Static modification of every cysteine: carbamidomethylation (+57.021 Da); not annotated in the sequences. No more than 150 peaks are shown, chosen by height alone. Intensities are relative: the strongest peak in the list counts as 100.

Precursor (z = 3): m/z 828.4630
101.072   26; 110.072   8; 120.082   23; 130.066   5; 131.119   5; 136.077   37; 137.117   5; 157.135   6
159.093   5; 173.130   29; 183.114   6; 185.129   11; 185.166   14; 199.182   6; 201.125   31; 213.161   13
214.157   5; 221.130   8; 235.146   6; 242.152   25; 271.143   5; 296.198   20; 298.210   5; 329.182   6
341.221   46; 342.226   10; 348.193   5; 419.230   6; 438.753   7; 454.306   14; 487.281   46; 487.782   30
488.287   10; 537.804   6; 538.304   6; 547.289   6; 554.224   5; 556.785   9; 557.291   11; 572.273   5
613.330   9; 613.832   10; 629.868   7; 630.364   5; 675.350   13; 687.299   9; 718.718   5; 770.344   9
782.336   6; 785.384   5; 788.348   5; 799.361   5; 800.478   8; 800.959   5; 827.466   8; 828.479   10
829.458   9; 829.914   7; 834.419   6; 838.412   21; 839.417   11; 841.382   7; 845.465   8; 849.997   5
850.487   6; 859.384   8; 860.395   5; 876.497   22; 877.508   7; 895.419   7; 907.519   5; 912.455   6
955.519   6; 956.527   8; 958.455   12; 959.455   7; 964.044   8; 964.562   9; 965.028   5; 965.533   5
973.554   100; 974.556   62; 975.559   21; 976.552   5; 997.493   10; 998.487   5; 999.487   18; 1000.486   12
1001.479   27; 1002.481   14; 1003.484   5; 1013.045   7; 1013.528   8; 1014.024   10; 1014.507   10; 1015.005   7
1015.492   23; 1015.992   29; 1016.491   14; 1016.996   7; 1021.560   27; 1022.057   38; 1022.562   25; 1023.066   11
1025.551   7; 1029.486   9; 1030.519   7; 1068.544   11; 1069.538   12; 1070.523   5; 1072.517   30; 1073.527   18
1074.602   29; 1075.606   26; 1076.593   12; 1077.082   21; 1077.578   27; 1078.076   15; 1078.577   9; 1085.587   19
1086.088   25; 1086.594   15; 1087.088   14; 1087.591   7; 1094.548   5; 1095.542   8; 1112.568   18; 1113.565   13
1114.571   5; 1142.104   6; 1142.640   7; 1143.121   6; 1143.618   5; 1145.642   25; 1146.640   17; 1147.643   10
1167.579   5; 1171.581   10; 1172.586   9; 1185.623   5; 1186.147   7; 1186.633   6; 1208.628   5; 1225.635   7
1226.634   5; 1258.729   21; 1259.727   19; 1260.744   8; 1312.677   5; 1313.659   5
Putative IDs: {"LSIQDNNVDLILATPPFSRLEK": "very high"}
Modified residues: none
Monoisotopic mass: 2482.3431 Da
Error: +9.7 ppm
Intensity explained: 57%
Cleavages seen: 13 of 21
Protein: AT-rich interactive domain-containing protein 1A (ARID1A, O14497)
Measured neutral mass: 2482.367 Da
Order not fixed by the main ion series: L1-S2, P16-K22
Peaks accounted for: y7 = 876.50; y7(2+) = 438.75; y8 = 973.55; y8(2+) = 487.28; y9 = 1074.60; y9(2+) = 537.80; y10 = 1145.64; y11 = 1258.73; y11(2+) = 629.87; y14(2+) = 800.48; y15(2+) = 850.00; y17(2+) = 964.04; y18(2+) = 1021.56; y19(2+) = 1085.59; b2 = 201.13; b5 = 557.29; b7 = 785.38; b9 = 999.49; b10 = 1112.57; b11 = 1225.64; y2-NH3(2+) = 130.07; y8-NH3 = 956.53; y17-NH3(2+) = 955.52; y18-NH3(2+) = 1013.05; y19-H2O(2+) = 1076.59; y19-NH3(2+) = 1077.08; b2-H2O = 183.11; b3-H2O = 296.20; b10-H2O = 1094.55; b10-NH3 = 1095.54; b11-NH3 = 1208.63; a2 = 173.13; int(LA-CO) = 157.14; int(LA) = 185.13; int(IQ-CO) = 214.16; int(IQ) = 242.15; int(SIQ) = 329.18; immonium Q = 101.07; immonium F = 120.08; y8(2+)+i = 487.78; y8(2+)+2i = 488.29; y9(2+)+i = 538.30; y11(2+)+i = 630.36; y7+i = 877.51; y8+i = 974.56; y8+2i = 975.56; b9+i = 1000.49; y18(2+)+i = 1022.06; y18(2+)+2i = 1022.56; y18(2+)+3i = 1023.07; y9+i = 1075.61; y19-NH3(2+)+i = 1077.58; y19-NH3(2+)+2i = 1078.08; y19-NH3(2+)+3i = 1078.58; y19(2+)+i = 1086.09; y19(2+)+2i = 1086.59; y19(2+)+3i = 1087.09; b10+i = 1113.57; b10+2i = 1114.57; y10+i = 1146.64; y10+2i = 1147.64; b11+i = 1226.63; y11+i = 1259.73

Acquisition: Sampled organism(s): Homo sapiens. Sample conditions: extract: whole proteome; method: triplex SILAC (light/medium/heavy), basic reversed-phase fractionation, Q Exactive; silac mix: light DMSO, medium lenalidomide 1 uM, heavy lenalidomide 10 uM; fraction: 22. The peptides result from digestion with trypsin. Fragmented using HCD.